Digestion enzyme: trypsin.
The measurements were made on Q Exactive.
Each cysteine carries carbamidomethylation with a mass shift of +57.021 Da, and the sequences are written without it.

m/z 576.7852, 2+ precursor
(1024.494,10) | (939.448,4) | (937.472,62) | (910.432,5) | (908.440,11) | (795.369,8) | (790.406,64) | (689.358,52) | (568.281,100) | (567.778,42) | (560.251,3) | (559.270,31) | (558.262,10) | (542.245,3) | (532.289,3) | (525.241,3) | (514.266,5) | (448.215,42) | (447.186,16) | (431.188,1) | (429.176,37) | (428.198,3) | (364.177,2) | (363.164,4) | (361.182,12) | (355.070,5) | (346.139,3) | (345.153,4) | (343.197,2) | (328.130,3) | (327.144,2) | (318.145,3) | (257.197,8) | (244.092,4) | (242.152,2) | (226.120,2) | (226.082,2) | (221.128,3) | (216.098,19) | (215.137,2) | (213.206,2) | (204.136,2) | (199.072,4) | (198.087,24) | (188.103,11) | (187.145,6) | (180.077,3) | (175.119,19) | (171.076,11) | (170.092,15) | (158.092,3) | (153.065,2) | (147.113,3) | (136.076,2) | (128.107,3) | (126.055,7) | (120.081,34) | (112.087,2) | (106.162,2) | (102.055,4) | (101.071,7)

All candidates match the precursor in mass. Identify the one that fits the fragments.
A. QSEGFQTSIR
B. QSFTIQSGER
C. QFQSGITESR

Result: B, QSFTIQSGER.

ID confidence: confident, 99%
Peaks accounted for: {"y1": 175.12, "y3": 361.18, "y4": 448.22, "y6": 689.36, "y7": 790.41, "y8": 937.47, "y9": 1024.49, "b2": 216.10, "b3": 363.16, "y1-NH3": 158.09, "y4-NH3": 431.19, "y5-H2O": 558.26, "b2-H2O": 198.09, "b2-NH3": 199.07, "b3-H2O": 345.15, "b3-NH3": 346.14, "b4-NH3": 447.19, "a1": 101.07, "a2": 188.10, "precursor-H2O++": 567.78, "int(TI-CO)": 187.15, "int(TI)": 215.14, "int(IQ)": 242.15, "int(TIQ)": 343.20, "E immonium": 102.06, "R-NH3 immonium": 112.09, "F immonium": 120.08}